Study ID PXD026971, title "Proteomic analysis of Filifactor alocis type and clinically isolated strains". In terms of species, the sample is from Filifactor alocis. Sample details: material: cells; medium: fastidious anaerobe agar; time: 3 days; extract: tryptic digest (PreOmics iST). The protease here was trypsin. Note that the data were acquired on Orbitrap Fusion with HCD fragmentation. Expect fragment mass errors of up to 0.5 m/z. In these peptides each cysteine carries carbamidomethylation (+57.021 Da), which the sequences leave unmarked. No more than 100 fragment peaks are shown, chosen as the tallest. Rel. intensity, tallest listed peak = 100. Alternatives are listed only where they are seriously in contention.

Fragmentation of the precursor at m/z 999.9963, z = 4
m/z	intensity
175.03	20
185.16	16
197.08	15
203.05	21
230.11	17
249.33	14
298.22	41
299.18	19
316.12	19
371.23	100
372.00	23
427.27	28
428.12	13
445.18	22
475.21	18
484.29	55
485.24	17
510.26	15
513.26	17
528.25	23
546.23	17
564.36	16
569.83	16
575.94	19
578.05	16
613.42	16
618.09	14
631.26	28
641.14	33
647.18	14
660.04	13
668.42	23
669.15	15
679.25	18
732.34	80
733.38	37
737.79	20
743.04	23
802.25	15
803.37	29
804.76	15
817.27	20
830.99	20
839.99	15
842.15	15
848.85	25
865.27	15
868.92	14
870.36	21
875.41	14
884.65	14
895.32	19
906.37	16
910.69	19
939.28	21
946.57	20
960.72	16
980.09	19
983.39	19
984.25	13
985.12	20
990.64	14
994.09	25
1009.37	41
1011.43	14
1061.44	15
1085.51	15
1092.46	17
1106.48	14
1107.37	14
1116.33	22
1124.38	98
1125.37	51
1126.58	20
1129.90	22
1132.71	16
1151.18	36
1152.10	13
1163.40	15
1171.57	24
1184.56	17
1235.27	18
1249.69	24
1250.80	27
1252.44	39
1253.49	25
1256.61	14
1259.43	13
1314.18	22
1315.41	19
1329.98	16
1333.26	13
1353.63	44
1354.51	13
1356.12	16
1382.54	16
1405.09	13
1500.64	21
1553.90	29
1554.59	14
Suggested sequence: TTIFTLGSADYTVEGVAM(ox)KLDAPVFTQDNYTM(ox)LPVR - 99%
Calculated monoisotopic mass: 3995.9537 Da
Share of listed intensity explained: 40%
Bond coverage: 16 of 35
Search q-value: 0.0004
Protein match: Copper amine oxidase domain protein (HMPREF0389_01225, D6GSY8)
Organism: Filifactor alocis
Ion assignments: y1 at 175.03, b2 at 203.05, b3-H2O at 298.22, b3 at 316.12, y3 at 371.23, b4-H2O at 445.18, y4 at 484.29, y4 iso1 at 485.24, b5-H2O at 546.23, b5 at 564.36, y5 at 631.26, y6 at 732.34, y6 iso1 at 733.38, b8-H2O at 803.37, y7 at 895.32, y8 at 1009.37, y9-H2O or b21-H2O 2+ at 1106.48, y9 at 1124.38, y9 iso1 at 1125.37, b22 2+ at 1151.18, y20 2+ at 1171.57, y10 at 1252.44, y11 at 1353.63, y11 iso1 at 1354.51, y12 at 1500.64